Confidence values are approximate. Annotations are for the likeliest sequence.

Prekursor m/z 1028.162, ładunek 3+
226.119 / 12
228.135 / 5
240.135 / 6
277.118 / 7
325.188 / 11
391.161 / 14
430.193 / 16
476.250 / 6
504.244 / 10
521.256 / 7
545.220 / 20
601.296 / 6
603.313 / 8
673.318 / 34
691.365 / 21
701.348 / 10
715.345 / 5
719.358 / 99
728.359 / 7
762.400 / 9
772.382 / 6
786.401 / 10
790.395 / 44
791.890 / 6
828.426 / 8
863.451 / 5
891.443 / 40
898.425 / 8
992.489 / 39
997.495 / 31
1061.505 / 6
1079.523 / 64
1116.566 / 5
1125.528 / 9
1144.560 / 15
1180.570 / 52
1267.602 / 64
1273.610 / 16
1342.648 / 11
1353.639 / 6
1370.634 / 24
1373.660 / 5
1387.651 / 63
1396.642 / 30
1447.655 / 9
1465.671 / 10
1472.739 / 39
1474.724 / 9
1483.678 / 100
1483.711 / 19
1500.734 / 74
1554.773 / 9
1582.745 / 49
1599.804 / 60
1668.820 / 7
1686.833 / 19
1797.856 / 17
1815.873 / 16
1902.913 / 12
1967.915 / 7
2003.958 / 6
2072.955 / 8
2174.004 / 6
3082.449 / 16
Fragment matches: 521.256 -> y5, 719.358 -> y7 +PT, 790.395 -> y8 +A, 891.443 -> y9 +T, 992.489 -> y10 +T, 1079.523 -> y11 +S, 1180.570 -> y12 +T, 1267.602 -> y13 +S, 1396.642 -> y14 +E, 1483.678 -> y15 +S, 1582.745 -> y16 +V, 430.193 -> b4, 545.220 -> b5 +D, 673.318 -> b6 +K, 898.425 -> b8 +PQ, 997.495 -> b9 +V, 1144.560 -> b10 +F, 1273.610 -> b11 +E, 1387.651 -> b12 +N, 1500.734 -> b13 +I, 1599.804 -> b14 +V, 1686.833 -> b15 +S, 1815.873 -> b16 +E, 1902.913 -> b17 +S, 2003.958 -> b18 +T, 701.348 -> y7-H2O, 772.382 -> y8-H2O, 1061.505 -> y11-H2O, 1465.671 -> y15-H2O, 240.135 -> b2-H2O, 1370.634 -> b12-NH3, 1483.711 -> b13-NH3, 1668.820 -> b15-H2O, 1797.856 -> b16-H2O, 1116.566 -> a10, 1472.739 -> a13, 226.119 -> internal PQ, 228.135 -> internal QV, 277.118 -> internal FE, 325.188 -> internal PQV, 391.161 -> internal FEN, 504.244 -> internal QVFE, 601.296 -> internal PQVFE, 715.345 -> internal PQVFEN
Ranking:
1. KEGDDKPQVFENIVSESTSTTAPTS(fo)SATK (confidence 0.35)
2. KEGDDKPQVFENIVSESTSTTAPTSS(fo)ATK (confidence 0.35)
3. KEGDDKPQVFENIVSESTSTTAPTSSAT(fo)K (confidence 0.20)
4. anything else (confidence 0.10)
Protein match: Uncharacterized protein (SMACR_01282, A0A8S8ZXI4)
Protein positions: 585-613
Species: Sordaria macrospora
Measured neutral mass: 3081.464 Da

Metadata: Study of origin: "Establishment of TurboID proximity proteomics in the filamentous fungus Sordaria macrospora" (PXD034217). Organism: Sordaria macrospora. Conditions of this sample: material: mycelium; medium: Sordaria Westergaard's medium with 50 nM biotin and 40 mg/L arginine; time: 4 days growth; treatment: biotin boost 10 µM, 30 min; extract: biotin affinity purification (Strep-Tactin). The protein sample was treated with trypsin for digestion. The instrument was Q Exactive HF. Where isotope peaks gave a fragment's charge, it was converted to its singly charged m/z.